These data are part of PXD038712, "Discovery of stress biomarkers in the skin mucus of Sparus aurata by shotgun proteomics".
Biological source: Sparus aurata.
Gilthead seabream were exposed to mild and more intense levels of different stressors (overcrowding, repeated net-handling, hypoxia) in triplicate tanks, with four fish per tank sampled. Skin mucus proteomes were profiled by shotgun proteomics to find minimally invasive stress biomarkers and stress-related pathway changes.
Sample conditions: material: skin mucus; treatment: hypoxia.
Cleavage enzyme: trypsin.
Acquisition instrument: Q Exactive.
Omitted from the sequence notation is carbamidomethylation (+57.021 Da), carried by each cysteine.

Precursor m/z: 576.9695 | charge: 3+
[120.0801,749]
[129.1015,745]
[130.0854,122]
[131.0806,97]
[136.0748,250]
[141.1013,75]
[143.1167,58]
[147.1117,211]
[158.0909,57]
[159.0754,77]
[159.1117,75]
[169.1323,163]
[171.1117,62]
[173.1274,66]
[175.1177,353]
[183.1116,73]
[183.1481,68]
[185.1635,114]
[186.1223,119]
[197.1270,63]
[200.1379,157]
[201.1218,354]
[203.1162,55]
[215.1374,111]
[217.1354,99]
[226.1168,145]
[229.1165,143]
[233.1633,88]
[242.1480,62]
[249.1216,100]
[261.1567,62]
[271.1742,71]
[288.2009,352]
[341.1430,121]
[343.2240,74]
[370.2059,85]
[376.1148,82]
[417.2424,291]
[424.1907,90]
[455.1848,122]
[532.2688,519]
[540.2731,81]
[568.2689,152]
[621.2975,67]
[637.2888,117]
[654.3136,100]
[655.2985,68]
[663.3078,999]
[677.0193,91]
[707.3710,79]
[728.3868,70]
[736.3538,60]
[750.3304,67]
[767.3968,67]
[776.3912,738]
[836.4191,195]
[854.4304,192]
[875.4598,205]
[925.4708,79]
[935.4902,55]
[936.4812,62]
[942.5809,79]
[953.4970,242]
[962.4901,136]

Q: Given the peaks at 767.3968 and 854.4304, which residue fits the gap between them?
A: Observed difference: 87.0336. Matching residue: serine (S). Residue mass: 87.0320.

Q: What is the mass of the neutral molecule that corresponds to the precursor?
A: First m/z − 1.00728, then × 3: 1727.887 Da.

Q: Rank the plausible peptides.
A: AKPQDNLSVIMDEIR
Probability correct: 0.98

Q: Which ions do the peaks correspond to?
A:
| m/z | ion |
|---|---|
| 663.3078 | y5 |
| 776.3912 | y6 |
| 532.2688 | y4 |
| 201.1218 | int. LS |
| 175.1177 | y1 |
| 288.2009 | y2 |
| 417.2424 | y3 |
| 953.4970 | b9 |
| 875.4598 | y7 |
| 836.4191 | b8-H2O |
| 854.4304 | b8 |
| 200.1379 | b2 |
| 568.2689 | int. PQDNL |
| 226.1168 | int. PQ |
| 962.4901 | y8 |
| 455.1848 | int. PQDN |
| 341.1430 | int. PQD |
| 637.2888 | b6-NH3 |
| 654.3136 | b6 |
| 376.1148 | int. MDE |
| 540.2731 | b5 |
| 183.1116 | b2-NH3 |
| 271.1742 | y2-NH3 |
| 655.2985 | int. PQDNLS |
| 767.3968 | b7 |
| 173.1274 | int. LS-CO |
| 158.0909 | y1-NH3 |
| 935.4902 | b9-H2O |

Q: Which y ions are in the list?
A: y1, y2, y3, y4, y5, y6, y7 and y8.

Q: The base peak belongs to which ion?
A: m/z 663.3078 is identified as y5, representing the last 5 residues (MDEIR), charge 1+.

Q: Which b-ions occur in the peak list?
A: b2, b5, b6, b7, b8 and b9.